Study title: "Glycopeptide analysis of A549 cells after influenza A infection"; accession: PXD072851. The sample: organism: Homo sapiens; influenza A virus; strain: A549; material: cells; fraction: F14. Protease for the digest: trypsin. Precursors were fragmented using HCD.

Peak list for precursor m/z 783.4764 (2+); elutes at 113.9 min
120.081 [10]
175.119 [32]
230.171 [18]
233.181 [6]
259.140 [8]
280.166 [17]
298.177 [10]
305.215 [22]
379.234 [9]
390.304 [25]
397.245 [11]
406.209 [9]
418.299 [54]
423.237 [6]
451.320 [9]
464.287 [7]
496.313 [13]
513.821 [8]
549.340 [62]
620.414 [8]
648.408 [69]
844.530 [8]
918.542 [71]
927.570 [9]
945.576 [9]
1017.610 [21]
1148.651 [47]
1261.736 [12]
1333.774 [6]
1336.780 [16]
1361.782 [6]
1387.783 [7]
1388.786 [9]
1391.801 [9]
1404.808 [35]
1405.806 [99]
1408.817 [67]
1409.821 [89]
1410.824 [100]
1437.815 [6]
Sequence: (+304.21)-LMVPVTVVFTR
Reliability: 0.99
Chemical formula: C67[13C]7H125N15[15N]2O17S
Mass error: +3.0 ppm
Intensity explained: 50%
Protein: GPI-anchor transamidase component PIGS (PIGS, Q96S52)
Taxon: Homo sapiens
Neutral mass: 1564.938 Da
Stretches of unproven order: P4-V5, F9-T10
Fragment matches: 120.081 [immonium F], 175.119 [y1], 259.140 [y2-NH3], 280.166 [internal PVT-H2O], 298.177 [internal PVT], 305.215 [cleaved tag], 390.304 [a1], 397.245 [internal VPVT], 406.209 [y3-NH3], 418.299 [b1], 423.237 [y3], 496.313 [internal PVTVV], 549.340 [b2], 620.414 [a3], 648.408 [b3], 844.530 [b5], 918.542 [y8], 927.570 [b6-H2O], 945.576 [b6], 1017.610 [y9], 1148.651 [y10]